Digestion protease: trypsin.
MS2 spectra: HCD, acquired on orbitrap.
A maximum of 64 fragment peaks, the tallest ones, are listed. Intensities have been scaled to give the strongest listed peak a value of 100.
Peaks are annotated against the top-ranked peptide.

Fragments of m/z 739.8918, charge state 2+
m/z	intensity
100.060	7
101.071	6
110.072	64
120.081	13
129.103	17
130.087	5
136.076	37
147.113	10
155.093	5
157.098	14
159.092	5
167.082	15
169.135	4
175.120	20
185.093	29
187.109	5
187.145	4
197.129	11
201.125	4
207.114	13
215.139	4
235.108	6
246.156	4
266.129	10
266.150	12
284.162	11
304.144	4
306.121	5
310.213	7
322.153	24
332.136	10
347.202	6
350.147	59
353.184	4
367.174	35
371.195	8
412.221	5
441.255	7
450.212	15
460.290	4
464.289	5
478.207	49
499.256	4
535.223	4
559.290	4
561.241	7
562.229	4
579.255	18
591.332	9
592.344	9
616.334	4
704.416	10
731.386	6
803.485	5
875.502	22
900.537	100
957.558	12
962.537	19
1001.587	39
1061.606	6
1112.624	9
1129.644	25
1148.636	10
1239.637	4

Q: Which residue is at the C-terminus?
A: Arginine (R)

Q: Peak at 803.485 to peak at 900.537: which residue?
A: The step is 97.052; proline (P) has residue mass 97.053 and matches it.

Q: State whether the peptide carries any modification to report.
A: Yes. Mods: cyclisation to pyroglutamate on the N-terminus.

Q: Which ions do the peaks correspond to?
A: y1+ at 175.12, y2+ at 246.16, y3+ at 347.20, y4+ at 460.29, y5+ at 591.33, y6+ at 704.42, y7+ at 803.49, y8+ at 900.54, y9+ at 1001.59, y10+ at 1129.64, b3+ at 350.15, b4+ at 478.21, b5+ at 579.26, y10-NH3+ at 1112.62, b3-H2O+ at 332.14, b5-H2O+ at 561.24, b5-NH3+ at 562.23, a2+ at 185.09, a3+ at 322.15, a4+ at 450.21, precursor-NH3++ at 731.39, internal-PV-CO at 169.14, internal-LT-CO at 187.15, internal-PV at 197.13, internal-LT at 215.14, internal-PVI at 310.21, internal-THQ at 367.17, internal-PVIM at 441.26, Imm-Q at 101.07, Imm-H at 110.07

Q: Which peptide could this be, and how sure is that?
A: (pyro)-QTHQTPVIMLTAR
Assignment confidence: 99%
Competing matches: none found